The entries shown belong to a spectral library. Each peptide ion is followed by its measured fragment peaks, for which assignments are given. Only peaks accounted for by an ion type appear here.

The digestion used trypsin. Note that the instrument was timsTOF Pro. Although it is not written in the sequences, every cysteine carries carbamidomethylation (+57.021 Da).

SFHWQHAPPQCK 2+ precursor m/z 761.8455
530.242 125 a4
532.246 360 y4
558.239 226 b4
589.256 83 int HWQH
608.778 79 b10 2+
629.299 999 y5
644.797 186 y10 2+
686.290 124 b5
700.333 133 y6
752.840 215 prec-H2O 2+
805.344 104 b6-H2O
823.356 250 b6
837.394 177 y7
894.396 831 b7
965.444 182 y8
991.435 173 b8
Confidence: 99%

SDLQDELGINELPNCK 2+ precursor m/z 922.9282
316.143 37 b3
421.183 51 y3
444.205 41 b4
518.233 999 y4
559.228 77 b5
631.314 252 y5
660.275 51 a6
670.265 70 b6-H2O
688.271 144 b6
760.358 115 y6
783.347 80 b7-H2O
784.331 51 b7-NH3
801.359 114 b7
858.371 113 b8
874.402 213 y7
971.459 154 b9
987.489 43 y8
1044.501 311 y9
1157.585 74 y10
1327.619 43 b12
1401.646 68 y12
Confidence: 99%

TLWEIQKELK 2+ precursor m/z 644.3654
401.215 160 b3
435.258 115 y7-H2O 2+
517.324 185 y4
537.293 200 y8 2+
537.797 203 y8 2+ 13C
557.269 355 int WEIQ
625.323 234 b5-H2O
635.358 122 prec-H2O 2+
758.470 472 y6
887.509 999 y7
899.490 200 b7
1073.589 652 y8
Confidence: 98%

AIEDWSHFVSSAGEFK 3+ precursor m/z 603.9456
294.176 170 y2
405.209 130 y3-H2O
480.239 136 y4
551.280 139 y5
554.769 277 y10 2+
638.305 193 y6
682.816 135 y12-NH3 2+
691.322 89 y12 2+
691.828 102 y12 2+ 13C
707.326 102 y7-H2O
725.335 999 y7
748.832 278 y13 2+
804.352 362 y14-H2O 2+
806.389 75 y8-H2O
813.355 665 y14 2+
824.407 719 y8
869.892 151 y15 2+
971.472 455 y9
1108.527 252 y10
1195.559 76 y11
Confidence: 99%

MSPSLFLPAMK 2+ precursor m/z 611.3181
278.148 73 y2
280.165 108 y5 2+
298.174 87 int PSL
445.238 187 y8-NH3 2+
446.238 999 y4
493.271 133 y9-H2O 2+
502.284 505 y9 2+
545.793 78 y10 2+
558.321 439 int PSLFL
559.314 358 y5
706.393 488 y6
819.466 567 y7
906.505 577 y8
1003.561 116 y9
1004.556 137 y9 13C
1090.576 87 y10
Confidence: 99%